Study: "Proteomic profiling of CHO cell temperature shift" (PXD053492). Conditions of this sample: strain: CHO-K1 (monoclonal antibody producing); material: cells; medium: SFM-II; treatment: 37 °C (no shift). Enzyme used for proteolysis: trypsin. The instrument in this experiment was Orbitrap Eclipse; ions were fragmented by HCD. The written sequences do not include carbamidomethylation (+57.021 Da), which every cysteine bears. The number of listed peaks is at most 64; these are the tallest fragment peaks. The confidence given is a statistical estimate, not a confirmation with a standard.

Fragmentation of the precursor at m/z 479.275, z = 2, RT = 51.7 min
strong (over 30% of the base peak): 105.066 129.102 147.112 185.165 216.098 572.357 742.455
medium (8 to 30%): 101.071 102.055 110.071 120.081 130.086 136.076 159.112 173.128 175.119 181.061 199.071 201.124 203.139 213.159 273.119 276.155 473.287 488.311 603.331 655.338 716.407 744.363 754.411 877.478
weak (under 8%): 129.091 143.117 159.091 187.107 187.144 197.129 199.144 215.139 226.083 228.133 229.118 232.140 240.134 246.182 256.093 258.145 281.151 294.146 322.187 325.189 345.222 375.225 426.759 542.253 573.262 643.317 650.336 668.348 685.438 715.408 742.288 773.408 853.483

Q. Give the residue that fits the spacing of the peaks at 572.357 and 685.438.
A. Gap: 113.081 | Match: leucine or isoleucine (L/I) | Residue mass: 113.084

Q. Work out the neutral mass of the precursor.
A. From (m/z − 1.00728) × 2 we get 956.535 Da.

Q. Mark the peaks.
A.
175.119: y1 +R
232.140: y2 +G
345.222: y3 +L
473.287: y4 +Q
572.357: y5 +V
685.438: y6 +L
742.455: y7 +G
216.098: b2 +SQ
273.119: b3 +G
853.483: y8-NH3
199.071: b2-NH3
256.093: b3-NH3
101.071: imm. Q

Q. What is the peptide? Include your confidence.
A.
1) SQGLVQLGR [0.99]

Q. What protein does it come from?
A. G-patch domain and KOW motifs-containing protein (Gpkow, G3HNC0), residues 452 to 460 (other genes whose proteins hold it: 1).

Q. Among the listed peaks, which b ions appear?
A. b2 and b3.

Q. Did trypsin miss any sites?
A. No missed sites.

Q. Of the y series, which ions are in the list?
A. y1, y2, y3, y4, y5, y6 and y7.